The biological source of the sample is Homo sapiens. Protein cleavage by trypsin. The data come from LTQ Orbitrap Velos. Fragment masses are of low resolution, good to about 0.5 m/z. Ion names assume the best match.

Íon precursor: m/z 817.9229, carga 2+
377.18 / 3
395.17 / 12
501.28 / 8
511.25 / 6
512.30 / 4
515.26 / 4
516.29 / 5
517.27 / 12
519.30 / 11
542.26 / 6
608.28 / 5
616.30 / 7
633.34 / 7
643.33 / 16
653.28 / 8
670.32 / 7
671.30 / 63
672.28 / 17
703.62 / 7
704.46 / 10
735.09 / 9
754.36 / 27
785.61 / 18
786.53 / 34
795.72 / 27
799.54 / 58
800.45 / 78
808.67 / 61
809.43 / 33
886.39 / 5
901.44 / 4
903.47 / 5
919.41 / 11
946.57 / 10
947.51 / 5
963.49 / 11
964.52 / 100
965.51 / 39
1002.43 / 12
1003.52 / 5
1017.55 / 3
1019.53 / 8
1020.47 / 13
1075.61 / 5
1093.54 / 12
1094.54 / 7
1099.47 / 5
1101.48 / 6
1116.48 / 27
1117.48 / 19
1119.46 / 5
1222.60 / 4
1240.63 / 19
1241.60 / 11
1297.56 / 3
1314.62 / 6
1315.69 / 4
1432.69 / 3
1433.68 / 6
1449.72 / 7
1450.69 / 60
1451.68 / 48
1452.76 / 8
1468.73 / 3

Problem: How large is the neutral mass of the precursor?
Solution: 1633.831 Da, where the mass equals 2 times (m/z − 1.00728).

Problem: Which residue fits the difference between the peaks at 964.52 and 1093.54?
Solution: For a gap of 129.02, the match is glutamate (E), with residue mass 129.04.

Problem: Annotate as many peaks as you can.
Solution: 519.30 = y(4), 633.34 = y(5) +N, 704.46 = y(6) +A, 964.52 = y(8) +PY, 1093.54 = y(9) +E, 1240.63 = y(10) +F, 395.17 = b(4), 542.26 = b(5) +F, 671.30 = b(6) +E, 1002.43 = b(9) +PYA, 1116.48 = b(10) +N, 1314.62 = b(12) +PT, 1450.69 = b(13) +K[Label:13C(6)15N(2)], 501.28 = y(4)-H2O, 616.30 = y(5)-NH3, 946.57 = y(8)-H2O, 1075.61 = y(9)-H2O, 1222.60 = y(10)-H2O, 377.18 = b(4)-H2O, 653.28 = b(6)-H2O, 1099.47 = b(10)-NH3, 1297.56 = b(12)-NH3, 1432.69 = b(13)-H2O, 1433.68 = b(13)-NH3, 643.33 = a(6), 903.47 = a(8), 808.67 = p-H2O 2+, 672.28 = b(6) iso1, 965.51 = y(8) iso1, 1003.52 = b(9) iso1, 1094.54 = y(9) iso1, 1117.48 = b(10) iso1, 1241.60 = y(10) iso1, 1315.69 = b(12) iso1, 1451.68 = b(13) iso1

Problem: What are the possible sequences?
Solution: GGNR[Label:13C(6)15N(4)]FEPYANPTK[Label:13C(6)15N(2)]R[Label:13C(6)15N(4)]
Chance of being right: 99%

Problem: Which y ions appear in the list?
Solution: y4, y5, y6, y8, y9 and y10.

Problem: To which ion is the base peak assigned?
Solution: Assignment for m/z 964.52: y(8), i.e. the last 8 residues (PYANPTKR), charge 1+.

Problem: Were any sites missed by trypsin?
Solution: Zero.

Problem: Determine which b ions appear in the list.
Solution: b4, b5, b6, b9, b10, b12 and b13.